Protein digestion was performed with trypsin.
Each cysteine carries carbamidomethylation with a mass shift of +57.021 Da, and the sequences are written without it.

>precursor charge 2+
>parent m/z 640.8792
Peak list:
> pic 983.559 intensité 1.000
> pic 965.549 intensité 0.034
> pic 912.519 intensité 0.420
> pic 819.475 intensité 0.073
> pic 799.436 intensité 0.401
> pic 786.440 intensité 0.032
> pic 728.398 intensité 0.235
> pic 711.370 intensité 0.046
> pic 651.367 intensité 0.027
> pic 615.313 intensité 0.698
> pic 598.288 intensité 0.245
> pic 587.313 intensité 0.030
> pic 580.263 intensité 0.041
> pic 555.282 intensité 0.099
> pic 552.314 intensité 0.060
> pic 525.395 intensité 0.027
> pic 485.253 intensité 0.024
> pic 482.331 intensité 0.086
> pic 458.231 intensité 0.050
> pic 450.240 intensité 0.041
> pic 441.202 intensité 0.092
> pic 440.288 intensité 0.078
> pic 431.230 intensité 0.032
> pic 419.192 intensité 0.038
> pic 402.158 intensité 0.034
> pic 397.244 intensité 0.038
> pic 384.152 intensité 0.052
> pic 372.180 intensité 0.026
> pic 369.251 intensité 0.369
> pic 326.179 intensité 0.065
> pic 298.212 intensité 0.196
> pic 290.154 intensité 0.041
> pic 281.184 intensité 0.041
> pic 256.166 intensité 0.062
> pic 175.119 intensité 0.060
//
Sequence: IK(+56.03)ALAIPVEDR
Certainty: 90%
Could also be: none
Modified residues: propionylation on K2 | Formula: C58H101N15O17 | Theoretical neutral mass: 1279.7500 Da | Precursor error: -4.8 ppm | Share of listed intensity explained: 84% | Cleavages seen: 7 of 10 | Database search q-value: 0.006 | Neutral mass: 1279.744 Da | Order not shown by the fragments: I1-K2, P7-V8, E9-D10
Marked peaks: y9 at 983.56, y5 at 615.31, y8 at 912.52, y7 at 799.44, b3 at 369.25, y5-NH3 at 598.29, y6 at 728.40, b2 at 298.21, internal-PVED at 441.20, b4 at 482.33, internal-K(+56.03)ALA at 440.29, internal-K(+56.03)A at 256.17, y1 at 175.12, y6-NH3 at 711.37, b2-NH3 at 281.18, y3 at 419.19, y9-H2O at 965.55